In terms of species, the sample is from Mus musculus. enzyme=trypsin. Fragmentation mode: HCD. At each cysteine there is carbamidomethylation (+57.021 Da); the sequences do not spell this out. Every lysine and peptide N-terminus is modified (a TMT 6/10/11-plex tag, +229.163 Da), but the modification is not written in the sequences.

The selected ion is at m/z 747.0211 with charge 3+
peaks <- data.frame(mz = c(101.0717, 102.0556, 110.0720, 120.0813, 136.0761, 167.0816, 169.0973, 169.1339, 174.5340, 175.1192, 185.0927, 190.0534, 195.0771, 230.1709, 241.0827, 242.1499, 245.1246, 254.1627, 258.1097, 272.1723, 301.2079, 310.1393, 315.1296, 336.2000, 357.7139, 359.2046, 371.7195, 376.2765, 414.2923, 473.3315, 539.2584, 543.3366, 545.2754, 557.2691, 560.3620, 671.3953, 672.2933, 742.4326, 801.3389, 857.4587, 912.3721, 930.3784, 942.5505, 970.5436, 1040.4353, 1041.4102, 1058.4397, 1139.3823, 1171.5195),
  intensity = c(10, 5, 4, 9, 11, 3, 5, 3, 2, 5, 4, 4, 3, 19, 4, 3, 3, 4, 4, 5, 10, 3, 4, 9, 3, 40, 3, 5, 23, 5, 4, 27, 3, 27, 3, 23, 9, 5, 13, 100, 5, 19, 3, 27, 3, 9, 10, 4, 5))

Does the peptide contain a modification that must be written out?
Yes. On the peptide: phosphorylation on S14.

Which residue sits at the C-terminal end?
Serine, written S.

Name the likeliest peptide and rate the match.
* AIEQADLLQEEDES(+79.97)PRS: near certain

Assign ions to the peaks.
immonium Q 101.0717; immonium E 102.0556; intact tag 230.1709; internal-LQ 242.1499; y2-NH3 245.1246; internal-PR 254.1627; internal-EQ 258.1097; b1 301.2079; internal-QAD 315.1296; y3 359.2046; b2 414.2923; b3 543.3366; y5-H3PO4 557.2691; b4 671.3953; y6-H3PO4 672.2933; b5 742.4326; y7-H3PO4 801.3389; b6 857.4587; y8-H3PO4 930.3784; a7 942.5505; b7 970.5436; y9-H3PO4 1058.4397; y9-NH3 1139.3823; y10-H3PO4 1171.5195